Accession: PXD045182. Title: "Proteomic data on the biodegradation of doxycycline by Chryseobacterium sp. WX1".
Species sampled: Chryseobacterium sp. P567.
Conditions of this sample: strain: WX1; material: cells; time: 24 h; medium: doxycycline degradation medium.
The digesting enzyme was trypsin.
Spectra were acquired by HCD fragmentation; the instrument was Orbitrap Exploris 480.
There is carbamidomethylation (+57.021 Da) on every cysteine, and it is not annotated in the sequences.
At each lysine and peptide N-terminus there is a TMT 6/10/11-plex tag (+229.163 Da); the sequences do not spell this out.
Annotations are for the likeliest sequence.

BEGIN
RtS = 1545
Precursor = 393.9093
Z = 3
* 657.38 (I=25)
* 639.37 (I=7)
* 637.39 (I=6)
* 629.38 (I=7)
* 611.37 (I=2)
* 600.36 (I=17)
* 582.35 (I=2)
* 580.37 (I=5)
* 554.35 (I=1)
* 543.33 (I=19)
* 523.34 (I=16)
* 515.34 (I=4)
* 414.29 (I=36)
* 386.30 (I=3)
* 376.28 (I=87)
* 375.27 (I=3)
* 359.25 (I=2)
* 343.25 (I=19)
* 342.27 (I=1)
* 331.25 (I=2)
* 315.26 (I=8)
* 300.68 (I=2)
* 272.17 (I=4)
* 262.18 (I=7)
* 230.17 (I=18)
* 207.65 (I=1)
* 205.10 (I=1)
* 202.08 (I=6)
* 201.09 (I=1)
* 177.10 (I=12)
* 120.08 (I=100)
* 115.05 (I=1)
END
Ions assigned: [(376.28, "y1 +K"), (523.34, "y2 +F"), (262.18, "y2^2+"), (580.37, "y3 +G"), (637.39, "y4 +G"), (343.25, "b1 +I"), (414.29, "b2 +A"), (543.33, "b3 +E"), (600.36, "b4 +G"), (657.38, "b5 +G"), (359.25, "y1-NH3"), (582.35, "b4-H2O"), (639.37, "b5-H2O"), (315.26, "a1"), (386.30, "a2"), (515.34, "a3"), (629.38, "a5"), (115.05, "internal-GG"), (177.10, "internal-GF-CO"), (201.09, "internal-AE"), (205.10, "internal-GF"), (120.08, "immonium F"), (230.17, "intact tag")]
Sequence: IAEGGFK, probability 0.99
Calculated monoisotopic mass: 1178.7065 Da; Precursor error: -0.4 ppm; Cleavages seen: 6 of 6; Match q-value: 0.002; Neutral mass: 1178.706 Da; Residues whose order the peaks leave open: none